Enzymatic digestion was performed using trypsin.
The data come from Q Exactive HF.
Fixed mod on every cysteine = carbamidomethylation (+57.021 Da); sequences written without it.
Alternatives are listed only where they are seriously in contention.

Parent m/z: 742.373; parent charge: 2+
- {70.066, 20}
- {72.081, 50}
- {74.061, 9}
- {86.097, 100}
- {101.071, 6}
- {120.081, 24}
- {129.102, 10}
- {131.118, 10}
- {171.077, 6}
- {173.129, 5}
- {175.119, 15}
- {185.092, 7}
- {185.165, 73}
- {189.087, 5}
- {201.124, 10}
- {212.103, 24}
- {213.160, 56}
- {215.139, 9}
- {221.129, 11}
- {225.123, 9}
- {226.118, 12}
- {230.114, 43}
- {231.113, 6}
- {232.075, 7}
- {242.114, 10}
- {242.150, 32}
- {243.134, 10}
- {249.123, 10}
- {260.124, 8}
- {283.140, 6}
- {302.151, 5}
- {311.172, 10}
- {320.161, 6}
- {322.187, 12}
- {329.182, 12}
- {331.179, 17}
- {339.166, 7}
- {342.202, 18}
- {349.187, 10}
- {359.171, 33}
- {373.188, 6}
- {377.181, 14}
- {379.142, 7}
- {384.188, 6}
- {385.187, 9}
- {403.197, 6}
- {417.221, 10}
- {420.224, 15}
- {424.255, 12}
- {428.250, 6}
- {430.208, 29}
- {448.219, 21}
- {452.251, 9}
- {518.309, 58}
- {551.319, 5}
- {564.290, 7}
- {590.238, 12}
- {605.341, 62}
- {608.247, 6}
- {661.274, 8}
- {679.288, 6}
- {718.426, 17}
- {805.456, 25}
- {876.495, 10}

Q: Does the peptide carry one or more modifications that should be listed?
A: None.

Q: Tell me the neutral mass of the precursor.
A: (m/z − 1.00728) × 2 = 1482.731 Da.

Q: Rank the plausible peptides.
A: GATFACASLSPVFR - 0.99

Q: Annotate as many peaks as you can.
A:
- 70.066: imm. P
- 72.081: imm. V
- 74.061: imm. T
- 86.097: imm. L/I
- 101.071: a2
- 120.081: imm. F
- 173.129: int(SL-CO)
- 175.119: y1
- 185.092: int(SP)
- 201.124: int(SL)
- 212.103: b3-H2O
- 221.129: int(TF-CO)
- 230.114: b3
- 231.113: int(TF-H2O)
- 232.075: int(AC)
- 249.123: int(TF)
- 302.151: int(ATF-H2O)
- 320.161: int(ATF)
- 322.187: y2
- 349.187: a4
- 359.171: b4-H2O
- 377.181: b4
- 379.142: int(FAC)
- 420.224: a5
- 430.208: b5-H2O
- 448.219: b5
- 518.309: y4
- 590.238: b6-H2O
- 605.341: y5
- 608.247: b6
- 661.274: b7-H2O
- 679.288: b7
- 718.426: y6
- 805.456: y7
- 876.495: y8